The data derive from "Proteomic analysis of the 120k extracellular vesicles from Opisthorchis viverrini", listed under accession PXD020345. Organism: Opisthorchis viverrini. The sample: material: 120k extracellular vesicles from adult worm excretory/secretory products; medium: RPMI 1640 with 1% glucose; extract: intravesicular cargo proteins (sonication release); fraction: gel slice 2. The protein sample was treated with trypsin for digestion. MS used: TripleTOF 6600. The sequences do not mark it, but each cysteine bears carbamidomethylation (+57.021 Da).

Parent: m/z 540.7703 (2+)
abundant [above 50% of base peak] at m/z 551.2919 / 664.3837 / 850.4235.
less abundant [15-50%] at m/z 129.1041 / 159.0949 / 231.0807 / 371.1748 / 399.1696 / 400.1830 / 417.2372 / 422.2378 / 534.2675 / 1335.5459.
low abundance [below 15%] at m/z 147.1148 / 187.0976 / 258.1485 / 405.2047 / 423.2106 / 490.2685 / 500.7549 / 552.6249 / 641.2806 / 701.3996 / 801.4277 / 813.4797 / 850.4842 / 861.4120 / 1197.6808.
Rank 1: ETWLEFQK
Certainty: very strong
Mods: none
Calculated mass: 1079.5288 Da
Share of listed intensity explained: 63%
Bonds covered: 5 of 7
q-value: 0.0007
From protein: Very long-chain fatty acid transport protein (T265_10158, A0A074Z3E0)
Residues: 379-386
Protein's organism: Opisthorchis viverrini
Measured neutral mass: 1079.526 Da
Residues whose order the peaks leave open: E1-T2, F6-Q7
Peak assignments: 147.1148 y(1)+ | 422.2378 y(3)+ | 551.2919 y(4)+ | 664.3837 y(5)+ | 850.4235 y(6)+ | 129.1041 y(1)-H2O+ | 258.1485 y(2)-NH3+ | 405.2047 y(3)-NH3+ | 534.2675 y(4)-NH3+ | 399.1696 b(3)-H2O+ | 641.2806 b(5)-H2O+ | 159.0949 imm(W)